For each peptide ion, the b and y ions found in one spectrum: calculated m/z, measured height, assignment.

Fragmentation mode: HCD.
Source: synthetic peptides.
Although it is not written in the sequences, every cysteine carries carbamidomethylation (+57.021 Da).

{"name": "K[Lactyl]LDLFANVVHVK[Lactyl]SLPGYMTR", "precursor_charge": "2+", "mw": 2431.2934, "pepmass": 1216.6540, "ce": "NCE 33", "ions": [[175.119, 50.3, "y1"], [314.207, 29.4, "b2"], [429.234, 69.5, "b3"], [724.345, 85.2, "y6"], [837.429, 22.8, "y7"], [924.461, 38.2, "y8"], [1124.577, 58.0, "y9"], [1223.645, 49.9, "y10"], [1360.704, 100.0, "y11"], [1459.773, 62.5, "y12"]]}

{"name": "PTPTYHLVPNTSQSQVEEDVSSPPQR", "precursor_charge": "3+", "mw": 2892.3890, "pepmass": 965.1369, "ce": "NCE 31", "ions": [[175.119, 18.4, "y1"], [199.108, 30.9, "b2"], [303.178, 0.5, "y2"], [349.169, 5.4, "b6^2"], [397.208, 1.0, "b4"], [400.230, 13.1, "y3"], [405.711, 3.6, "b7^2"], [455.245, 6.7, "b8^2"], [497.283, 100.0, "y4"], [572.267, 2.2, "y10^2"], [584.315, 28.5, "y5"], [611.317, 1.8, "b11^2"], [671.347, 64.6, "y6"], [697.330, 18.6, "b6"], [718.862, 3.4, "b13^2"], [762.378, 4.7, "b14^2"], [770.416, 17.1, "y7"], [810.414, 25.6, "b7"], [826.407, 12.2, "b15^2"], [885.442, 32.7, "y8"], [909.483, 87.3, "b8"], [944.438, 0.8, "y17^2"], [992.964, 26.6, "y18^2"], [1004.984, 2.9, "b18^2"], [1014.485, 21.3, "y9"], [1062.498, 8.6, "b19^2"], [1120.579, 1.6, "b10"], [1143.528, 64.6, "y10"], [1155.548, 2.2, "b21^2"], [1167.570, 7.9, "y21^2"], [1221.626, 4.1, "b11"], [1242.596, 31.8, "y11"], [1247.590, 0.7, "b23^2"], [1308.658, 1.0, "b12"], [1348.151, 2.2, "y24^2"], [1370.655, 14.1, "y12"], [1436.717, 4.6, "b13"], [1457.687, 19.7, "y13"], [1585.745, 0.9, "y14"], [1672.777, 1.3, "y15"], [1773.825, 1.4, "y16"]]}

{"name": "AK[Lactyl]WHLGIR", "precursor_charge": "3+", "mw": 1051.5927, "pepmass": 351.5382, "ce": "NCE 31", "ions": [[144.605, 0.3, "y2^2"], [175.119, 23.3, "y1"], [229.658, 1.2, "y4^2"], [272.160, 12.6, "b2"], [288.203, 8.9, "y2"], [298.153, 4.1, "b4^2"], [298.187, 38.9, "y5^2"], [345.224, 47.8, "y3"], [391.227, 28.6, "y6^2"], [458.240, 1.5, "b3"], [458.309, 100.0, "y4"], [491.285, 45.1, "y7^2"], [595.299, 5.1, "b4"], [595.367, 28.9, "y5"], [765.404, 1.0, "b6"], [781.447, 4.4, "y6"]]}

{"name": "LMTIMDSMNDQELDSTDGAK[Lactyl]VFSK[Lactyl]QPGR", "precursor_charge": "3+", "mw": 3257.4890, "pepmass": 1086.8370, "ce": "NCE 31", "ions": [[175.119, 14.8, "y1"], [232.140, 4.2, "y2"], [245.132, 5.5, "b2"], [329.188, 100.0, "y5^2"], [329.193, 100.0, "y3"], [346.180, 4.9, "b3"], [372.704, 0.8, "y6^2"], [446.238, 3.0, "y7^2"], [457.252, 25.5, "y4"], [459.264, 1.8, "b4"], [495.772, 0.9, "y8^2"], [590.304, 1.0, "b5"], [595.830, 3.3, "y9^2"], [657.368, 12.1, "y5"], [705.331, 1.9, "b6"], [744.400, 30.8, "y6"], [792.363, 1.3, "b7"], [811.413, 1.3, "y14^2"], [891.468, 56.4, "y7"], [990.537, 25.4, "y8"], [1037.446, 4.1, "b9"], [1054.019, 0.9, "y18^2"], [1111.532, 1.1, "y19^2"], [1190.653, 9.3, "y9"], [1280.532, 1.3, "b11"], [1301.572, 0.3, "b23^2"], [1318.711, 8.9, "y11"], [1401.630, 0.3, "b24^2"], [1409.575, 0.9, "b12"], [1433.738, 2.2, "y12"], [1621.818, 1.0, "y14"]]}

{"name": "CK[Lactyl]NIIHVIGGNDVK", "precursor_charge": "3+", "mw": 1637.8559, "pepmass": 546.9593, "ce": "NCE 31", "ions": [[147.113, 75.4, "y1"], [246.181, 82.9, "y2"], [295.151, 2.3, "y6^2"], [401.227, 1.3, "y8^2"], [469.756, 35.2, "y9^2"], [475.251, 3.4, "y4"], [525.792, 3.0, "b8^2"], [526.298, 22.9, "y10^2"], [532.273, 7.3, "y5"], [554.303, 10.4, "b9^2"], [582.813, 3.6, "b10^2"], [589.294, 100.0, "y6"], [639.835, 0.5, "b11^2"], [639.862, 24.6, "y12^2"], [702.378, 90.3, "y7"], [739.920, 6.7, "y13^2"], [746.882, 2.2, "b13^2"], [801.446, 44.1, "y8"], [937.492, 0.4, "b7"], [938.505, 13.4, "y9"], [1051.589, 11.3, "y10"], [1107.598, 6.5, "b9"], [1164.674, 1.2, "y11"]]}

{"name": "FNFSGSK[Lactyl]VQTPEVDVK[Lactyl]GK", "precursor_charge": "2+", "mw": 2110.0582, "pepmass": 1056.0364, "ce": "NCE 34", "ions": [[147.113, 18.9, "y1"], [204.134, 22.6, "y2"], [262.119, 70.5, "b2"], [404.250, 79.7, "y3"], [503.319, 32.7, "y4"], [618.346, 40.3, "y5"], [633.312, 14.6, "b11^2"], [717.414, 15.3, "y6"], [943.509, 100.0, "y8"], [1044.557, 49.8, "y9"], [1172.616, 24.6, "y10"], [1271.684, 37.9, "y11"]]}

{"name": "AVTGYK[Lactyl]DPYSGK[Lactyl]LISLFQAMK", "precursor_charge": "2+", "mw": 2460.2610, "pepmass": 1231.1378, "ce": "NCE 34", "ions": [[147.113, 47.8, "y1"], [171.113, 67.1, "b2"], [272.160, 31.3, "b3"], [329.182, 42.9, "b4"], [349.190, 50.3, "y3"], [477.249, 30.5, "y4"], [492.245, 29.1, "b5"], [624.317, 62.7, "y5"], [737.401, 25.0, "y6"], [824.433, 100.0, "y7"], [937.518, 24.7, "y8"], [1050.602, 27.0, "y9"], [1654.887, 49.6, "y14"], [1769.914, 36.2, "y15"]]}

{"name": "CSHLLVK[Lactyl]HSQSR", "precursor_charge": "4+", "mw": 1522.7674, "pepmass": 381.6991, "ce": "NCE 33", "ions": [[175.119, 12.7, "y1"], [262.151, 14.0, "y2"], [307.654, 38.0, "y5^2"], [390.210, 15.2, "y3"], [407.712, 41.1, "y6^2"], [457.246, 13.4, "y7^2"], [477.242, 100.0, "y4"], [513.788, 8.2, "y8^2"], [570.330, 7.9, "y9^2"], [614.300, 81.4, "y5"], [814.417, 28.6, "y6"], [913.485, 11.1, "y7"]]}

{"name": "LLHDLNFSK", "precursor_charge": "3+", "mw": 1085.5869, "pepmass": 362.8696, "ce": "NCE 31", "ions": [[147.113, 69.8, "y1"], [182.621, 3.5, "b3^2"], [191.110, 14.6, "y3^2"], [227.175, 4.6, "b2"], [234.145, 93.8, "y2"], [240.134, 37.7, "b4^2"], [248.132, 5.4, "y4^2"], [296.676, 1.0, "b5^2"], [304.674, 0.3, "y5^2"], [353.698, 13.0, "b6^2"], [364.234, 34.1, "b3"], [381.213, 63.7, "y3"], [430.717, 99.8, "y7^2"], [470.748, 1.0, "b8^2"], [479.261, 100.0, "b4"], [487.259, 62.7, "y8^2"], [495.256, 33.3, "y4"], [592.345, 31.2, "b5"], [608.340, 16.9, "y5"], [723.367, 54.2, "y6"], [853.457, 1.7, "b7"], [860.426, 3.5, "y7"]]}

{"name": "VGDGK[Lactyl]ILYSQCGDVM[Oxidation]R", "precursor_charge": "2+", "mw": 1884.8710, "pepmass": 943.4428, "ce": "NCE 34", "ions": [[175.119, 44.4, "y1"], [322.154, 8.0, "y2"], [329.146, 11.1, "b4"], [421.223, 24.4, "y3"], [536.250, 4.6, "y4"], [593.271, 13.9, "y5"], [1350.636, 100.0, "b12"]]}

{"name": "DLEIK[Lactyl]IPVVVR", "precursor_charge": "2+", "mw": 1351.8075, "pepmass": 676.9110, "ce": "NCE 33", "ions": [[175.119, 13.7, "y1"], [229.118, 40.6, "b2"], [274.187, 13.4, "y2"], [285.192, 1.3, "y5^2"], [358.161, 40.8, "b3"], [373.256, 3.8, "y3"], [471.245, 5.7, "b4"], [472.324, 1.7, "y4"], [498.334, 2.5, "y8^2"], [569.377, 100.0, "y5"], [671.361, 5.2, "b5"], [682.461, 51.0, "y6"], [882.577, 73.3, "y7"], [995.661, 32.3, "y8"], [1124.704, 15.3, "y9"]]}

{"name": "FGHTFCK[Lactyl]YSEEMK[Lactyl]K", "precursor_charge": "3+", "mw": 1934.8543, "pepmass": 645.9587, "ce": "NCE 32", "ions": [[147.113, 72.4, "y1"], [205.097, 1.4, "b2"], [304.160, 8.8, "y4^2"], [342.156, 34.1, "b3"], [347.229, 64.3, "y2"], [368.681, 0.8, "y5^2"], [478.269, 40.4, "y3"], [493.729, 1.3, "y7^2"], [590.272, 30.0, "b5"], [607.312, 62.8, "y4"], [736.355, 15.9, "y5"], [747.336, 2.4, "y10^2"], [797.860, 11.7, "y11^2"], [823.387, 100.0, "y6"], [950.419, 13.0, "b7"], [986.450, 27.7, "y7"], [1186.566, 2.7, "y8"], [1200.514, 3.3, "b9"]]}